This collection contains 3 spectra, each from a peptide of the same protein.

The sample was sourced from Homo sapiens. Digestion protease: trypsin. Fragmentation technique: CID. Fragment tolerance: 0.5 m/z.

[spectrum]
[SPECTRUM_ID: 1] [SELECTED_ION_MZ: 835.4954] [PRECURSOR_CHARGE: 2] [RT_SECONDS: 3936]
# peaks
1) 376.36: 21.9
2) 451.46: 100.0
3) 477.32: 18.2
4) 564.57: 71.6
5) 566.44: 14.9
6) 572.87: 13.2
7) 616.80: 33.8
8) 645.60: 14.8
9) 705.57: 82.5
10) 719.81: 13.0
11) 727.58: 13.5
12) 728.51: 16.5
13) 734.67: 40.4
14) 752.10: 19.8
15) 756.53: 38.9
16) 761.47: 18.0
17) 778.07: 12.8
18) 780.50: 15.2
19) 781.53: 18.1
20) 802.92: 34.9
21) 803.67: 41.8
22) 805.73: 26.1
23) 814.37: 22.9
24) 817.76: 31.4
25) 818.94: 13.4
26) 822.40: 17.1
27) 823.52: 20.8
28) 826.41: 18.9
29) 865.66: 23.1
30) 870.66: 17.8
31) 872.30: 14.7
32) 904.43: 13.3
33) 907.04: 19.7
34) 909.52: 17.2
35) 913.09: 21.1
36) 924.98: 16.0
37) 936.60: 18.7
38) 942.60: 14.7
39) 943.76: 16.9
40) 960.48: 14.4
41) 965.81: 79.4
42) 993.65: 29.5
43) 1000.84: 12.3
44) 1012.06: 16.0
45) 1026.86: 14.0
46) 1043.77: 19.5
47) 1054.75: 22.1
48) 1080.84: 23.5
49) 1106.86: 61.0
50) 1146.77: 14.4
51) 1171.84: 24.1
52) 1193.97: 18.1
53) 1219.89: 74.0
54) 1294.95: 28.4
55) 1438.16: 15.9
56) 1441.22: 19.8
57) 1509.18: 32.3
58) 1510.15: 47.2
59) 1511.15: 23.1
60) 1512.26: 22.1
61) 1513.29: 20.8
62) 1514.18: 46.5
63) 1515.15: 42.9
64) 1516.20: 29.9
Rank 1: [TMTpro]-ATIDC[Carbamidomethyl]AGILK[TMTpro]
Estimated probability: 0.99
Fragment annotation: 376.36: b1; 451.46: y1; 564.57: y2; 705.57: b4; 734.67: y4; 805.73: y5; 865.66: b5; 936.60: b6; 965.81: y6; 993.65: b7; 1080.84: y7; 1106.86: b8; 1193.97: y8; 1219.89: b9; 1294.95: y9

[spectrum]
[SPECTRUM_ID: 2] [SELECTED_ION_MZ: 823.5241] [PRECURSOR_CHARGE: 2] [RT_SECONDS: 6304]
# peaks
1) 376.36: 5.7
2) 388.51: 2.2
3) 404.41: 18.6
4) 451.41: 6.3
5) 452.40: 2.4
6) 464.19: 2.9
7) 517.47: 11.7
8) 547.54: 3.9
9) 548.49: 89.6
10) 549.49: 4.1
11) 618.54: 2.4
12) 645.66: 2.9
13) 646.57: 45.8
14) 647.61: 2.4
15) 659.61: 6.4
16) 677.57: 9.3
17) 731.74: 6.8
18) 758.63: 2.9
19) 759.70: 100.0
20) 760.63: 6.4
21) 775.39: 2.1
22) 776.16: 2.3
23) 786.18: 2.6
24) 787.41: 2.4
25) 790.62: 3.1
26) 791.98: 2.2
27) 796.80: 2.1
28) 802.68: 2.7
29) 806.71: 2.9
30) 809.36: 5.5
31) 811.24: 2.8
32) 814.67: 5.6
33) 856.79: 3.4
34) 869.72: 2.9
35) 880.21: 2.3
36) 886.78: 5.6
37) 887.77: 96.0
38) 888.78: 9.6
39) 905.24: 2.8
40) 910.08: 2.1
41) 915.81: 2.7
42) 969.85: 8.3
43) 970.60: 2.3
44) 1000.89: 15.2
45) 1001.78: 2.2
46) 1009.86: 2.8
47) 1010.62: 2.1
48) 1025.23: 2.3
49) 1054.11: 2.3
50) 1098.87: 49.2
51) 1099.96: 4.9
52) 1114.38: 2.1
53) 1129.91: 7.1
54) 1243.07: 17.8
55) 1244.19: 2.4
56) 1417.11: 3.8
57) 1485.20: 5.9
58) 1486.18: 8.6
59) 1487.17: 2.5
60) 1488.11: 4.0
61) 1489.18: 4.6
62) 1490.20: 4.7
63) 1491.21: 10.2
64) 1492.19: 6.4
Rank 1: [TMTpro]-VLEIPLEPK[TMTpro]
Estimated probability: 0.99
Fragment annotation: 404.41: b1; 451.41: y1; 452.40: y1 M+1; 517.47: b2; 548.49: y2; 549.49: y2 M+1; 618.54: a3; 646.57: b3; 647.61: b3 M+1; 659.61: y3-H2O; 677.57: y3; 759.70: b4; 760.63: b4 M+1; 790.62: y4; 814.67: precursor-H2O++; 856.79: b5; 869.72: y5-H2O; 887.77: y5; 888.78: y5 M+1; 969.85: b6; 1000.89: y6; 1001.78: y6 M+1; 1098.87: b7; 1099.96: b7 M+1; 1129.91: y7; 1243.07: y8; 1244.19: y8 M+1

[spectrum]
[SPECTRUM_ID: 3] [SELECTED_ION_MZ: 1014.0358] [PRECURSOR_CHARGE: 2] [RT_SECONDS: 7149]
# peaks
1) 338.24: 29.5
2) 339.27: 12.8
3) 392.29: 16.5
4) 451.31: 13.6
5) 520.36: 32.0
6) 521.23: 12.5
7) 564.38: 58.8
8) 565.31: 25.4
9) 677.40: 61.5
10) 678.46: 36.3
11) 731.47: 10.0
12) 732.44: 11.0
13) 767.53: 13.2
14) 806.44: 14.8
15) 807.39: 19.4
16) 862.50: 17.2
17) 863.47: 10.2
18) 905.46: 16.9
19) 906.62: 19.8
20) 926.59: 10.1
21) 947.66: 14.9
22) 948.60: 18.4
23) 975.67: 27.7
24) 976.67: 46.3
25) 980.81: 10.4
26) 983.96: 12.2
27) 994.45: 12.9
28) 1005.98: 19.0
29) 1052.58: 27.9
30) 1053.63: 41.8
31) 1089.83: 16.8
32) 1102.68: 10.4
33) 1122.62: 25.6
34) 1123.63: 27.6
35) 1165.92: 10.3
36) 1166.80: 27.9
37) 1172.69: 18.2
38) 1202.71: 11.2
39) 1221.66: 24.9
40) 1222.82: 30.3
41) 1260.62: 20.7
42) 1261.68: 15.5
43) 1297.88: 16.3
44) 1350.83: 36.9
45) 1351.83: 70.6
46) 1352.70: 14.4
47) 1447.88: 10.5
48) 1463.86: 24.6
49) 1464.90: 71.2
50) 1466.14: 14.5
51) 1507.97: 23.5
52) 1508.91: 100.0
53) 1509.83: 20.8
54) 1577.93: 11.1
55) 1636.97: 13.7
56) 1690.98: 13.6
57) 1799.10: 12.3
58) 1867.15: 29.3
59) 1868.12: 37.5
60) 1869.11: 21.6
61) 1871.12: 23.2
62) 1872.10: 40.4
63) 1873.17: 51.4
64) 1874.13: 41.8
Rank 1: [TMTpro]-SQPNMLFVEIPEYR
Estimated probability: 0.99
Fragment annotation: 338.24: y2; 392.29: b1; 520.36: b2; 521.23: b2 M+1; 564.38: y4; 565.31: y4 M+1; 677.40: y5; 731.47: b4; 806.44: y6; 862.50: b5; 863.47: b5 M+1; 905.46: y7; 947.66: a6; 975.67: b6; 1052.58: y8; 1122.62: b7; 1221.66: b8; 1350.83: b9; 1463.86: b10

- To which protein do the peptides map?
  Nuclear factor of activated T-cells, cytoplasmic 2 (NFATC2, Q13469).

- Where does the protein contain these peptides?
  VLEIPLEPK (498-506), ATIDCAGILK (511-520), SQPNMLFVEIPEYR (633-646).

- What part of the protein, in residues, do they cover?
  They cover 33 of 925 residues (4%).